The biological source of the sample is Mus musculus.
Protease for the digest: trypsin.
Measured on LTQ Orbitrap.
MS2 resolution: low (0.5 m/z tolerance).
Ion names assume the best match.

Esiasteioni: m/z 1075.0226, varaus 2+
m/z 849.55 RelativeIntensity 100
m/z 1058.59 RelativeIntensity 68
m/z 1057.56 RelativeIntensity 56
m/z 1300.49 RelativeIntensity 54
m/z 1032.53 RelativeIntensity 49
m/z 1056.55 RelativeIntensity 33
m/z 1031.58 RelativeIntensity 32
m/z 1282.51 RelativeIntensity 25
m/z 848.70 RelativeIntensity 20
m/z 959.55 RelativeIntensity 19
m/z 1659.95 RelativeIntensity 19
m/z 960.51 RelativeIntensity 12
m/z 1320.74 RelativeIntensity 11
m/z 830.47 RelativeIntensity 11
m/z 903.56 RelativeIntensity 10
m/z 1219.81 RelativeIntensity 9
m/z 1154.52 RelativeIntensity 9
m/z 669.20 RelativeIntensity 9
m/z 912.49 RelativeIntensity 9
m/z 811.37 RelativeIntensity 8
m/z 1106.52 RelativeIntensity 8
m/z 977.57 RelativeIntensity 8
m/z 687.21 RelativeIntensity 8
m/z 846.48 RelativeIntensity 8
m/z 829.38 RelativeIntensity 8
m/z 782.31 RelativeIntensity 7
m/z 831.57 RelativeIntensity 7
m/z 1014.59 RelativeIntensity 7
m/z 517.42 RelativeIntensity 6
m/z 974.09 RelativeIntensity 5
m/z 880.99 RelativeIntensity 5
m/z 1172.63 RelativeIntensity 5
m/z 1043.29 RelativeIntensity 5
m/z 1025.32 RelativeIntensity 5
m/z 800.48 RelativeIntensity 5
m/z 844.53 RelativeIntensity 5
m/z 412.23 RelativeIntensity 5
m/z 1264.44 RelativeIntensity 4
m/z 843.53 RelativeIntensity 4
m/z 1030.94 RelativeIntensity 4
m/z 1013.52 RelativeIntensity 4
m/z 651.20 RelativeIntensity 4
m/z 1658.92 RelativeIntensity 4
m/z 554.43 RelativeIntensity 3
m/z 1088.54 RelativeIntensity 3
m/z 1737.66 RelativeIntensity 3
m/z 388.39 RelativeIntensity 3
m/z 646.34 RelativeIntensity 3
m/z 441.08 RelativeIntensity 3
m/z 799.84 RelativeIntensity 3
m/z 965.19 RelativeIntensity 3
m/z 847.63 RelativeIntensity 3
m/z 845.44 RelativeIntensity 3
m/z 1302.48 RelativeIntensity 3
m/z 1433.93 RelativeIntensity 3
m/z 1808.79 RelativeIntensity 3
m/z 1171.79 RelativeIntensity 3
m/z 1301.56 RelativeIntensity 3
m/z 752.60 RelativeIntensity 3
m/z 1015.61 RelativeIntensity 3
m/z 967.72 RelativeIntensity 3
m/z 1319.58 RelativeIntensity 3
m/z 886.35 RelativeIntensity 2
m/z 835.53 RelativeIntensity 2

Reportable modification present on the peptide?
Affirmative: a heavy SILAC label on K20.

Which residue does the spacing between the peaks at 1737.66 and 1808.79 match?
The observed gap, 71.13, agrees with the residue mass of alanine (A), 71.04.

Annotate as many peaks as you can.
[(412.23, "y4"), (752.60, "y7"), (811.37, "b8-H2O"), (829.38, "b8"), (830.47, "y15++"), (849.55, "y8"), (880.99, "y16++"), (912.49, "b9-H2O"), (959.55, "y9-H2O"), (960.51, "y9-H2O M+1"), (974.09, "y18++"), (977.57, "y9"), (1088.54, "y10-H2O"), (1106.52, "y10"), (1154.52, "b11-H2O"), (1172.63, "b11"), (1219.81, "y11"), (1282.51, "b12-H2O"), (1300.49, "b12"), (1301.56, "b12 M+1"), (1320.74, "y12"), (1433.93, "y13"), (1659.95, "y15"), (1737.66, "b16"), (1808.79, "b17")]

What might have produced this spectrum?
MAGETPELTLEQPPQDASTK(+6) [99%]

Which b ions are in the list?
b8, b11, b12, b16 and b17.